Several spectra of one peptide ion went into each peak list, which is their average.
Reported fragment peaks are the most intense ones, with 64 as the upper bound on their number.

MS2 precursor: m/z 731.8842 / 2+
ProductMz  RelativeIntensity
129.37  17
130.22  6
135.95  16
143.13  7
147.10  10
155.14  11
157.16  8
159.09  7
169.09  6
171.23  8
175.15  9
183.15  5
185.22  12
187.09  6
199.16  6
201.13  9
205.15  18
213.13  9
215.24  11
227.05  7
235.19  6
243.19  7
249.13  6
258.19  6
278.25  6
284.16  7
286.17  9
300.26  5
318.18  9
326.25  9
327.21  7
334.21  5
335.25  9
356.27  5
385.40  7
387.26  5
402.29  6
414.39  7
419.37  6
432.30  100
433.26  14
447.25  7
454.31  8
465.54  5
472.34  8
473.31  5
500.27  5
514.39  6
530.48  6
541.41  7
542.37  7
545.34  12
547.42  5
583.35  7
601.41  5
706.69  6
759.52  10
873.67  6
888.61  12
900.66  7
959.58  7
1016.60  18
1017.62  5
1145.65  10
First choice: FGLEGAETLIPGMK
Est. probability: 99%
PTMs: none; Order not fixed by the main ion series: F1-G2, T8-L9
Labelled peaks: 432.30 is y(4); 1016.60 is y(10); 205.15 is b(2); 433.26 is y(4) M+1; 888.61 is y(8); 545.34 is y(5); 147.10 is y(1); 1145.65 is y(11); 759.52 is y(7); 335.25 is y(3); 318.18 is b(3) or y(3)-NH3; 959.58 is y(9); 447.25 is b(4); 187.09 is b(2)-H2O; 278.25 is y(2); 419.37 is a(4); 1017.62 is y(10) M+1; 300.26 is b(3)-H2O; 547.42 is a(6)

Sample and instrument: Organism: Zea mays. Which fragmentation method? HCD. Fragment m/z values are accurate only to about 0.5.